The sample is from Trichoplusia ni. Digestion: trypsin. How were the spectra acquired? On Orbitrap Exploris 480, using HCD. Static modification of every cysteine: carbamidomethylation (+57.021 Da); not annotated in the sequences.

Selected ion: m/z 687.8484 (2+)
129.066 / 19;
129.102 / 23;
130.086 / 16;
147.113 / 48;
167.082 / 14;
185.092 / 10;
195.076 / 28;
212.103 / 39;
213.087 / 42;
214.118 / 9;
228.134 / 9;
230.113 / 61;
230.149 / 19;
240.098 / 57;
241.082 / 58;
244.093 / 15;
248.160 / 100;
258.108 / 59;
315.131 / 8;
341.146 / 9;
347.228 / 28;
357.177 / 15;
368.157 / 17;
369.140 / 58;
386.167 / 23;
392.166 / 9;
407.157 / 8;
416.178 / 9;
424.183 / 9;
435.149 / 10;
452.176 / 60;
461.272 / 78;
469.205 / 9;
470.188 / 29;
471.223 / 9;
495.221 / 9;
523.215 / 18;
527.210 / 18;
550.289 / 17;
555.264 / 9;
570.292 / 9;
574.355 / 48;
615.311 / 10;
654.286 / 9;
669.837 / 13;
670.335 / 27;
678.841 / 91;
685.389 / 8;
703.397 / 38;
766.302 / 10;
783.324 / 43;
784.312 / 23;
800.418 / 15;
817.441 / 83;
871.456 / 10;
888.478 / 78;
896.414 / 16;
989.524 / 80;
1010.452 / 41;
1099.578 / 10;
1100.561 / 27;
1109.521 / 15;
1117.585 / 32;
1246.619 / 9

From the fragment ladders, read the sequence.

The precursor at m/z 687.8484, charge 2+, has a neutral mass of 1373.682 Da.

y fragments, read from the C-terminus, starting with one water and one proton (19.018):
y1 147.113: +128.095 = K
y2 248.160: +101.047 = T
y3 347.228: +99.068 = V
y4 461.272: +114.044 = N
y5 574.355: +113.083 = L/I
y6 703.397: +129.042 = E
y7 817.441: +114.044 = N
y8 888.478: +71.037 = A
y9 989.524: +101.046 = T
y10 1117.585: +128.061 = Q
y11 1246.619: +129.034 = E
Between the last y ion and the whole peptide (MH+): 128.07 = Q

For the b series, read from the N-terminus and start from a proton (1.007):
b2 258.108: +257.101 = possibly A + W, or C(+57.02) + P, or E + Q
b3 386.167: +128.059 = Q

The peptide matched here is QEQTANEINVTK; its mass is calculated as 1373.679 Da. Note that the steps do not separate L from I.

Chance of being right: 99%
Labelled peaks: 129.102 [y1-H2O] | 130.086 [y1-NH3] | 147.113 [y1] | 214.118 [internal-NV] | 228.134 [internal-IN] | 230.113 [a2] | 230.149 [y2-H2O] | 240.098 [b2-H2O] | 241.082 [b2-NH3] | 244.093 [internal-NE] | 248.160 [y2] | 258.108 [b2] | 315.131 [internal-ANE] | 347.228 [y3] | 357.177 [internal-NEI] | 368.157 [b3-H2O] | 369.140 [b3-NH3] | 386.167 [b3] | 416.178 [internal-TANE] | 461.272 [y4] | 469.205 [b4-H2O] | 470.188 [b4-NH3] | 471.223 [internal-NEIN] | 550.289 [y10-H2O(2+)] | 574.355 [y5] | 654.286 [b6-H2O] | 678.841 [prec-H2O(2+)] | 685.389 [y6-H2O] | 703.397 [y6] | 783.324 [b7-H2O] | 784.312 [b7-NH3] | 800.418 [y7-NH3] | 817.441 [y7] | 871.456 [y8-NH3] | 888.478 [y8] | 896.414 [b8-H2O] | 989.524 [y9] | 1010.452 [b9-H2O] | 1099.578 [y10-H2O] | 1100.561 [y10-NH3] | 1109.521 [b10-H2O] | 1117.585 [y10] | 1246.619 [y11]